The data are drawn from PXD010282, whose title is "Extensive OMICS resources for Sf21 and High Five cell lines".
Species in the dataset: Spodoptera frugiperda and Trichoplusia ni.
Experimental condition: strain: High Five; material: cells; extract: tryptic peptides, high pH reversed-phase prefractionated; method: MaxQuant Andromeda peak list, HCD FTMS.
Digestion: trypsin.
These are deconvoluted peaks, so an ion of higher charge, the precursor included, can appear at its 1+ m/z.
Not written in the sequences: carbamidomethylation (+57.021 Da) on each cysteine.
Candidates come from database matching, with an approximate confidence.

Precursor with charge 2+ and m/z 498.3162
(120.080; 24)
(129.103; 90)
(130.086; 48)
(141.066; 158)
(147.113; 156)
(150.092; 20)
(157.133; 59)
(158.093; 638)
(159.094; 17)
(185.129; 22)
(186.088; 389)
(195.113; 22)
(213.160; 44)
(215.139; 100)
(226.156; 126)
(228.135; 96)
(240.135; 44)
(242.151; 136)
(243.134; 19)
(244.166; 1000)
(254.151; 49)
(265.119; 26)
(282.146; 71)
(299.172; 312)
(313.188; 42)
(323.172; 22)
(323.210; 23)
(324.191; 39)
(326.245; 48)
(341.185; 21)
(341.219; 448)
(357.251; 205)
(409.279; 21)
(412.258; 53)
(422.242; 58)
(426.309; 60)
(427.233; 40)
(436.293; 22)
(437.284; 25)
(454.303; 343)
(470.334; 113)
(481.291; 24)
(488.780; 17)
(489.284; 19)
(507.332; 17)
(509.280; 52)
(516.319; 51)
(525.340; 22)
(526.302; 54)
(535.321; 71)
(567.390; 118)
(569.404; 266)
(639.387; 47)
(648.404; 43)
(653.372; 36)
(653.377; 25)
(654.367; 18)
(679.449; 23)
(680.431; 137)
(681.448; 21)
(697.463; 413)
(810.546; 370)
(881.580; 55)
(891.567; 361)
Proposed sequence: NALQVLIPK
Conf.: 0.99
Precursor error: +0.3 ppm | Matched intensity: 78% | Cleavages seen: 8 of 8 | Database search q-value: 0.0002 | Protein: Protein DIS3 homolog (LOC113500872, A0A7E5WAB7) | Neutral mass: 994.618 Da | Order not shown by the fragments: none
Peak assignments:
(120.080; 24) <unknown>
(129.103; 90) <y1-H2O>
(130.086; 48) <y1-NH3>
(141.066; 158) <unknown>
(147.113; 156) <y1>
(150.092; 20) <unknown>
(157.133; 59) <AL-CO internal>
(158.093; 638) <a2>
(159.094; 17) <a2 isotope>
(185.129; 22) <AL internal>
(186.088; 389) <b2>
(195.113; 22) <unknown>
(213.160; 44) <VL internal>
(215.139; 100) <unknown>
(226.156; 126) <y2-H2O>
(228.135; 96) <QV internal>
(240.135; 44) <unknown>
(242.151; 136) <LQ internal>
(243.134; 19) <unknown>
(244.166; 1000) <y2>
(254.151; 49) <unknown>
(265.119; 26) <unknown>
(282.146; 71) <b3-NH3>
(299.172; 312) <b3>
(313.188; 42) <ALQ internal>
(323.172; 22) <unknown>
(323.210; 23) <unknown>
(324.191; 39) <unknown>
(326.245; 48) <VLI internal>
(341.185; 21) <unknown>
(341.219; 448) <LQV internal>
(357.251; 205) <y3>
(409.279; 21) <unknown>
(412.258; 53) <ALQV internal>
(422.242; 58) <unknown>
(426.309; 60) <unknown>
(427.233; 40) <b4>
(436.293; 22) <unknown>
(437.284; 25) <unknown>
(454.303; 343) <LQVL internal>
(470.334; 113) <y4>
(481.291; 24) <unknown>
(488.780; 17) <unknown>
(489.284; 19) <unknown>
(507.332; 17) <unknown>
(509.280; 52) <unknown>
(516.319; 51) <unknown>
(525.340; 22) <unknown>
(526.302; 54) <b5>
(535.321; 71) <unknown>
(567.390; 118) <unknown>
(569.404; 266) <y5>
(639.387; 47) <b6>
(648.404; 43) <unknown>
(653.372; 36) <unknown>
(653.377; 25) <unknown>
(654.367; 18) <unknown>
(679.449; 23) <unknown>
(680.431; 137) <y6-NH3>
(681.448; 21) <unknown>
(697.463; 413) <y6>
(810.546; 370) <y7>
(881.580; 55) <y8>
(891.567; 361) <unknown>